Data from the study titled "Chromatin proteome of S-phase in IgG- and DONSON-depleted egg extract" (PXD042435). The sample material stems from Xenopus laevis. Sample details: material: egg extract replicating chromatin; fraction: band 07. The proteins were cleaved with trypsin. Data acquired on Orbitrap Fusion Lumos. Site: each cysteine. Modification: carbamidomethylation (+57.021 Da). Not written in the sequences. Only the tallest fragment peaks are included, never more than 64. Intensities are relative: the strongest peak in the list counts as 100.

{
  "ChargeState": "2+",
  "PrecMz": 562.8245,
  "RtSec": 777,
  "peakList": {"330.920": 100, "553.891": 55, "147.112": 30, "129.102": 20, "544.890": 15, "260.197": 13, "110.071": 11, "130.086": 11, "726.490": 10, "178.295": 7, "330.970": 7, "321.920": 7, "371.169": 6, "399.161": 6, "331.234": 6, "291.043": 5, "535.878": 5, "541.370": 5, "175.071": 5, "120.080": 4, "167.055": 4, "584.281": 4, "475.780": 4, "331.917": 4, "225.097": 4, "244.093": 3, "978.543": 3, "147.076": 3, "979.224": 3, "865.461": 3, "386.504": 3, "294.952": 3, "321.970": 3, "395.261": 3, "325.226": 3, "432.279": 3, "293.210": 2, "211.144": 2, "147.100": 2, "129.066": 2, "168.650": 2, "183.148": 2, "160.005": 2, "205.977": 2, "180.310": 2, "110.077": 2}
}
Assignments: imm. H 110.071, y1-H2O 129.102, y1-NH3 130.086, a2 147.076, y1 147.112, b2 175.071, b3-H2O 244.093, y2 260.197, y3 331.234, a4 371.169, b4 399.161, y8(2+) 432.279, y5 541.370, b6 584.281, y7 726.490, b9 865.461, b10 978.543
First choice: SSSHGKPLALK
Estimated confidence: 99%
PTMs: none
Chemical formula: C49H85N15O15
Bonds covered: 7 of 10
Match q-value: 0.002
Source protein: Ran GTPase-activating protein 1 (rangap1.L, Q7ZY43)
Protein positions: 173-183
Protein's organism: Xenopus laevis
Stretches of unproven order: G5-K6, P7-L8